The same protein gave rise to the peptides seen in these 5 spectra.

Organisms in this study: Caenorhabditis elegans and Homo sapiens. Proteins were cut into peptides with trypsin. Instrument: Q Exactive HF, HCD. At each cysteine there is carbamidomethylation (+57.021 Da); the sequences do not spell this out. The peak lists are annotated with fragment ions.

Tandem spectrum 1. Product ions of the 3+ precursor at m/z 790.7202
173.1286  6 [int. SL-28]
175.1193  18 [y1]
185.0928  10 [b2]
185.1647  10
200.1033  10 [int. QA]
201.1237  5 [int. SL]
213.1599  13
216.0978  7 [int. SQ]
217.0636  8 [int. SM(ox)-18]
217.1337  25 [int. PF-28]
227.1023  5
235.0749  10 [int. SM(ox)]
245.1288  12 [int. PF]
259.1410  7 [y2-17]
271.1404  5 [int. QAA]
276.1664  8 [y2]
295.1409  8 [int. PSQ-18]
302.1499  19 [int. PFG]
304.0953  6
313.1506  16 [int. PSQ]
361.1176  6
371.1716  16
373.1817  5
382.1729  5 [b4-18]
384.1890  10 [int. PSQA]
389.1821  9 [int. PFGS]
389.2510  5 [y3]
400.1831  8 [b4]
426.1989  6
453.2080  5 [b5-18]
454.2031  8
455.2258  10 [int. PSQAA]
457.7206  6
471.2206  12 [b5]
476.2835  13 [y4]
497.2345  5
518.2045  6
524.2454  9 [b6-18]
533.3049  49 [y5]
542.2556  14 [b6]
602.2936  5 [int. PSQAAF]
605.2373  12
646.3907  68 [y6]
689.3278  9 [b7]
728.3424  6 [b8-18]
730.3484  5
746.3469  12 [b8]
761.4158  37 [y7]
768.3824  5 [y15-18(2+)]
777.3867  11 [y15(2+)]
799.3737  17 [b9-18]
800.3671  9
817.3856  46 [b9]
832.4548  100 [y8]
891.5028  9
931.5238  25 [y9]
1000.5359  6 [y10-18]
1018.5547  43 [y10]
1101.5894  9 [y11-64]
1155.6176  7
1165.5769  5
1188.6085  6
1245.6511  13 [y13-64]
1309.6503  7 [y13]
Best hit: SPSQAAFGAPFGSM(ox)SVADLGSLTR - very strong, 98%

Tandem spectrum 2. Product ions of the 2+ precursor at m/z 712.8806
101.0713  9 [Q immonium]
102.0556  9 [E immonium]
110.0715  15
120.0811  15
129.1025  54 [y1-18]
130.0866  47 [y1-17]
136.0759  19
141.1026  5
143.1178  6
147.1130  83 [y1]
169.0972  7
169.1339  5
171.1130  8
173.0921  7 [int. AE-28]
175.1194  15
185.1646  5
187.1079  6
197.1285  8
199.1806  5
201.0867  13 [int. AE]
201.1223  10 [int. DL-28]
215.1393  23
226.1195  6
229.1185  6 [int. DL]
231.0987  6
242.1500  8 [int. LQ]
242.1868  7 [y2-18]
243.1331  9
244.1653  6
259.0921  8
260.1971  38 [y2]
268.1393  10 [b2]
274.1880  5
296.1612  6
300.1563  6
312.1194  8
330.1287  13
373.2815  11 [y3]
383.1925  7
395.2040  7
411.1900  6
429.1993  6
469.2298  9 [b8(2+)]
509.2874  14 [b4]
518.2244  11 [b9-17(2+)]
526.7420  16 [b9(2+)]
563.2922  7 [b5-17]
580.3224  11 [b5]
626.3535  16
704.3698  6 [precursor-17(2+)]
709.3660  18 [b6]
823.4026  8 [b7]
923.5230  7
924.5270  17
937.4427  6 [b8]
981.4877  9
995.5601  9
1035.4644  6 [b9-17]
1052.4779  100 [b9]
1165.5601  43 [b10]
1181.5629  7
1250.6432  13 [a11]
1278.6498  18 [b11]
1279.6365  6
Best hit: (pyro)-QRLQAENNDLLK - very strong, 99%

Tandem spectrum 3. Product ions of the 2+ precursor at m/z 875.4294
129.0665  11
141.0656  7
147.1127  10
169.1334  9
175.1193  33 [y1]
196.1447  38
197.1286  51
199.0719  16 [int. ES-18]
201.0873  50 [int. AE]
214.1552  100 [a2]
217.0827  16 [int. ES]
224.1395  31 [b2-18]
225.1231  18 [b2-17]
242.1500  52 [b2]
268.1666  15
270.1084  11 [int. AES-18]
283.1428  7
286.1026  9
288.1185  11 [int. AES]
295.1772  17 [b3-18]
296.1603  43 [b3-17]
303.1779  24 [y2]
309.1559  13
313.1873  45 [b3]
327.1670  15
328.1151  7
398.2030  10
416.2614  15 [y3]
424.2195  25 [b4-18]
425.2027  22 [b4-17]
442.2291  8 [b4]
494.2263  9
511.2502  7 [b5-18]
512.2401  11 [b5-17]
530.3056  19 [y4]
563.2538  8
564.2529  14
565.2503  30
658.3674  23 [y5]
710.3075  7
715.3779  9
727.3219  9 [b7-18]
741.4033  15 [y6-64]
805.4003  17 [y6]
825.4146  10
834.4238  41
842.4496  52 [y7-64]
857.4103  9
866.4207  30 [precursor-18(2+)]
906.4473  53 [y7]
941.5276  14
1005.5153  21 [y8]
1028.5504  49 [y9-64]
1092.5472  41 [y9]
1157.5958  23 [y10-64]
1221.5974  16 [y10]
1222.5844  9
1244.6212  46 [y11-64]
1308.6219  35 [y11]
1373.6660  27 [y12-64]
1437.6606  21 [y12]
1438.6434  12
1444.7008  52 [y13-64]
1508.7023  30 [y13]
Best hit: QLAESESVTM(ox)QNLQR - very strong, 99%

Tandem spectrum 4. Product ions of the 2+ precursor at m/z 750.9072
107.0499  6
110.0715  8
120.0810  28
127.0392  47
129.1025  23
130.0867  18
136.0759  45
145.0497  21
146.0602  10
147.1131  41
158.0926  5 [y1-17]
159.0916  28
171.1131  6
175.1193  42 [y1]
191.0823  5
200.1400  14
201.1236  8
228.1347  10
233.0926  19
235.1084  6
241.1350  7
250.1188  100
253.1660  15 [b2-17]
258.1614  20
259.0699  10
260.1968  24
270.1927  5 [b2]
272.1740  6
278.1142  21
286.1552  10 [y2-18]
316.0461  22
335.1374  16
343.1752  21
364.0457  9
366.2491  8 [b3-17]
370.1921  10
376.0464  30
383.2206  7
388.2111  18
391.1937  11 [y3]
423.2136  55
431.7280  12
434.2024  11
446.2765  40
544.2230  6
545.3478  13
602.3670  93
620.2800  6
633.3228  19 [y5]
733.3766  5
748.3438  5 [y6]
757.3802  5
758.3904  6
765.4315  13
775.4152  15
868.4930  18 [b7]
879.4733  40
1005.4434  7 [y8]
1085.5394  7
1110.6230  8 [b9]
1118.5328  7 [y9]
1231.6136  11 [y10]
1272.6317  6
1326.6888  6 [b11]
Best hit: IRLLQEDLESER - very strong, 99%

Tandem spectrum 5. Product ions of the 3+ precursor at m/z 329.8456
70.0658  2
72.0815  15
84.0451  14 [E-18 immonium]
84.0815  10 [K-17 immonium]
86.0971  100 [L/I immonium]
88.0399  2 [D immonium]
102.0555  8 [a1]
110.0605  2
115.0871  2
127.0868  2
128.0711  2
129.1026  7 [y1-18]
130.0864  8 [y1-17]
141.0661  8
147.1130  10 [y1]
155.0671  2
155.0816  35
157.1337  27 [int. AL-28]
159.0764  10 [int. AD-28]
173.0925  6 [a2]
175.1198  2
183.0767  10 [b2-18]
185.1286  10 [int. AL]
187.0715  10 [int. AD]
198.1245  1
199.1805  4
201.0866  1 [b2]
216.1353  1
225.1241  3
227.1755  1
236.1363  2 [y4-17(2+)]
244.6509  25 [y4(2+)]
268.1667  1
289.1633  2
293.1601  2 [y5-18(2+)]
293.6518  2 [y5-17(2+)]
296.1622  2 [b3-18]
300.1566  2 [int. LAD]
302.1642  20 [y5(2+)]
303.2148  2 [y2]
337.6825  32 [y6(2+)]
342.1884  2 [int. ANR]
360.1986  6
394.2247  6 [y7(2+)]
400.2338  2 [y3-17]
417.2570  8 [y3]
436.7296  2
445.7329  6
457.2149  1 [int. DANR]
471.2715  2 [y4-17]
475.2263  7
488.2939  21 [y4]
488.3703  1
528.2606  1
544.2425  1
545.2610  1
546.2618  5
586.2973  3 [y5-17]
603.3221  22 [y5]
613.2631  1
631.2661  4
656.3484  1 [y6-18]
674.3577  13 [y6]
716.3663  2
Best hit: EALADANRK - very strong, 99%

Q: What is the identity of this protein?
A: Paramyosin (unc-15, P10567, Caenorhabditis elegans).

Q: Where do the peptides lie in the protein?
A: SPSQAAFGAPFGSMSVADLGSLTR (14-37), IRLLQEDLESER (42-53), QRLQAENNDLLK (205-216), EALADANRK (441-449), QLAESESVTMQNLQR (809-823).

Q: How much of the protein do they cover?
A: Residue count: 72 covered of 872 total (8%).